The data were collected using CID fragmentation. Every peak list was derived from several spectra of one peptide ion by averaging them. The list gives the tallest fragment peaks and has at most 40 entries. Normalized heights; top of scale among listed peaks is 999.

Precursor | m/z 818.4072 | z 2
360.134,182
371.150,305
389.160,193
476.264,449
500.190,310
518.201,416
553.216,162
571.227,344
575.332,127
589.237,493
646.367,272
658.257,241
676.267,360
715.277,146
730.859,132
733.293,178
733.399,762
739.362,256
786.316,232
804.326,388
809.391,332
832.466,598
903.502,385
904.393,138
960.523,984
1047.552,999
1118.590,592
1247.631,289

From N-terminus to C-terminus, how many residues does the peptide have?
Length: 17 residues.

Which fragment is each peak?
476.264: y4+, 575.332: y5+ +V, 646.367: y6+ +A, 733.399: y7+ +S, 832.466: y8+ +V, 903.502: y9+ +A, 960.523: y10+ +G, 1047.552: y11+ +S, 1118.590: y12+ +A, 1247.631: y13+ +E, 739.362: y15++ +TE, 389.160: b4+, 518.201: b5+ +E, 589.237: b6+ +A, 676.267: b7+ +S, 733.293: b8+ +G, 804.326: b9+ +A, 371.150: b4-H2O+, 500.190: b5-H2O+, 571.227: b6-H2O+, 658.257: b7-H2O+, 715.277: b8-H2O+, 786.316: b9-H2O+, 809.391: precursor-H2O++, 360.134: int TEE

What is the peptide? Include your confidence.
SATEEASGAVSAVTVEK
P(correct): 0.99

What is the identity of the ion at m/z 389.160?
m/z 389.160 corresponds to b4+, i.e. the first 4 residues (SATE), charge 1+.

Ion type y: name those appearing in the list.
y4, y5, y6, y7, y8, y9, y10, y11, y12, y13 and y15.

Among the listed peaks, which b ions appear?
b4, b5, b6, b7, b8 and b9.